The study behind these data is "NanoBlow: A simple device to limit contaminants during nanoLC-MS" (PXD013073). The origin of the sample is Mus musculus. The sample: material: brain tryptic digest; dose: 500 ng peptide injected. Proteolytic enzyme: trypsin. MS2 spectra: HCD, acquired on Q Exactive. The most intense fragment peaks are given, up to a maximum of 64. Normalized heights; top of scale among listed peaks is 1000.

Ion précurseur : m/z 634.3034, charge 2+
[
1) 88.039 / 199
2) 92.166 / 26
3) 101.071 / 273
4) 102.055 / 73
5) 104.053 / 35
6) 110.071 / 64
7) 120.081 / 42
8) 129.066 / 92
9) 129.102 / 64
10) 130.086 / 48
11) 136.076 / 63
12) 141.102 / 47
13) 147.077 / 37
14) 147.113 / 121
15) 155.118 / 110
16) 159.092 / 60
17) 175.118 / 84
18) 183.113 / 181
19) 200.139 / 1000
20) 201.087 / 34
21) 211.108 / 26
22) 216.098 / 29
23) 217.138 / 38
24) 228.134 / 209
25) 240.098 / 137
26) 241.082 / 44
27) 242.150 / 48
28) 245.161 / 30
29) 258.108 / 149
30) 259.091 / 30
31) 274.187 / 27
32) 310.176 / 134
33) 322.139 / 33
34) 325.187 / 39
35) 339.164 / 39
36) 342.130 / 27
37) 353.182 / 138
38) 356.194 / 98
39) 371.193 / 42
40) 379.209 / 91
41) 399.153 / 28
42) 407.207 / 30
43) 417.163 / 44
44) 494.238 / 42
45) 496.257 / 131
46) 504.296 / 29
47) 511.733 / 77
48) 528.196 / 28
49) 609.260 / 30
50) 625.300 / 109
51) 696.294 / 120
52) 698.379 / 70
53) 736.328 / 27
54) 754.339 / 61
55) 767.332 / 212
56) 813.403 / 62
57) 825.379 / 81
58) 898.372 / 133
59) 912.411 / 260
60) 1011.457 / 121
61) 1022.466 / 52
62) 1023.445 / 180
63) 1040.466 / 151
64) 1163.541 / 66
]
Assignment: NLQSAEEWYK (confidence 99%)
Molecular formula: C57H82N14O19
Bonds covered: 8 of 9
Precursor neutral mass: 1266.592 Da
Residues whose order the peaks leave open: N1-L2
Fragment ions:
mz,ion
101.071,Imm-Q
102.055,Imm-E
129.102,y1-H2O
130.086,y1-NH3
136.076,Imm-Y
147.113,y1
159.092,Imm-W
200.139,a2
201.087,int AE
211.108,b2-NH3
216.098,int QS
228.134,b2
241.082,int EE-H2O
242.150,int LQ
259.091,int EE
310.176,y2
339.164,b3-NH3
356.194,b3
417.163,int SAEE
496.257,y3
511.733,y8-H2O++
625.300,y4
736.328,y5-H2O
754.339,y5
825.379,y6
912.411,y7
1022.466,y8-H2O
1023.445,y8-NH3
1040.466,y8